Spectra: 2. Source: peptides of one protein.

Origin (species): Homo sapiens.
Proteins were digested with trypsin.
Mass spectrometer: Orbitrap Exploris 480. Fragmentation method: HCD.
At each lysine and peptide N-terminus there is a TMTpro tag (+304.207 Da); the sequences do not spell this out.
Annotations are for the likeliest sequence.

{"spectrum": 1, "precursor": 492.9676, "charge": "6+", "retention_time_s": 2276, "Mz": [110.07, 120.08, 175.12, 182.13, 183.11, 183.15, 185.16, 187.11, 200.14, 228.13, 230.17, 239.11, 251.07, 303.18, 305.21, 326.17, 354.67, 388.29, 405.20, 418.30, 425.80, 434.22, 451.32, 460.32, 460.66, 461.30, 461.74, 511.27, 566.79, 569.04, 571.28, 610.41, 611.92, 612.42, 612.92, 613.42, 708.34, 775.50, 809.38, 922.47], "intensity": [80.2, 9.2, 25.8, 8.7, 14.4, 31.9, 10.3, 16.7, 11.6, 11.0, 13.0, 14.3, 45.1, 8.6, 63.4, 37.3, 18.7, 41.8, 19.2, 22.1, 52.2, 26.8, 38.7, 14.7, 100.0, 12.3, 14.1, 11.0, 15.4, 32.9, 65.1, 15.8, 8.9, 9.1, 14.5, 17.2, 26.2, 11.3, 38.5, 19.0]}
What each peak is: 175.12 -> y1 +R, 303.18 -> y2 +Q, 434.22 -> y3 +M, 571.28 -> y4 +H, 708.34 -> y5 +H, 354.67 -> y5^2, 809.38 -> y6 +T, 405.20 -> y6^2, 922.47 -> y7 +I, 461.74 -> y7^2, 511.27 -> y8^2 +V, 418.30 -> b1 +L, 425.80 -> b2^2 +K, 460.66 -> b4^3 +PK, 569.04 -> b7^3 +PID, 566.79 -> y9-NH3^2, 200.14 -> int(VQ-CO), 228.13 -> int(VQ), 239.11 -> int(TH), 326.17 -> int(PID), 110.07 -> imm(H), 305.21 -> intact tag
Potential peptides:
1. LKPKPIDVQVITHHMQR [99%]

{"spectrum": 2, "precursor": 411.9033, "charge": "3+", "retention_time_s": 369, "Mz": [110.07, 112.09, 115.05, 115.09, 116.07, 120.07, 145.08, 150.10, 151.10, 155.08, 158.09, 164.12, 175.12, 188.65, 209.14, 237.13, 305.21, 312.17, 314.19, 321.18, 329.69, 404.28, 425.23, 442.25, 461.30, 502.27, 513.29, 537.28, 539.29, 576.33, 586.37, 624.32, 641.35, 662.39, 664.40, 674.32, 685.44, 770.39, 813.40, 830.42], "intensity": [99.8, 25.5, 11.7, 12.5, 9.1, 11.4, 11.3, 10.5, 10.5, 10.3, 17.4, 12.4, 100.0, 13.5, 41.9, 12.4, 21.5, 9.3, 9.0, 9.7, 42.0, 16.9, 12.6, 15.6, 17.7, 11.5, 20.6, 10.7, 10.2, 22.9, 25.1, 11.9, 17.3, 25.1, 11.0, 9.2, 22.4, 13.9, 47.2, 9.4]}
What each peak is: 175.12 -> y1 +R, 329.69 -> y5^2, 830.42 -> y7 +GD, 404.28 -> b1 +V, 461.30 -> b2 +G, 576.33 -> b3 +D, 158.09 -> y1-NH3, 314.19 -> y2-NH3, 442.25 -> y3-NH3, 513.29 -> y4-NH3, 641.35 -> y5-NH3, 321.18 -> y5-NH3^2, 813.40 -> y7-NH3, 112.09 -> imm(R-NH3), 305.21 -> intact tag
Potential peptides:
1. VGDQAQRR [99%]

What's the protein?
Actin-related protein 3 (ACTR3, P61158).

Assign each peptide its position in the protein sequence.
VGDQAQRR (43-50), LKPKPIDVQVITHHMQR (358-374).

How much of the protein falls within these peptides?
Together they cover 25 out of 418 residues (6%).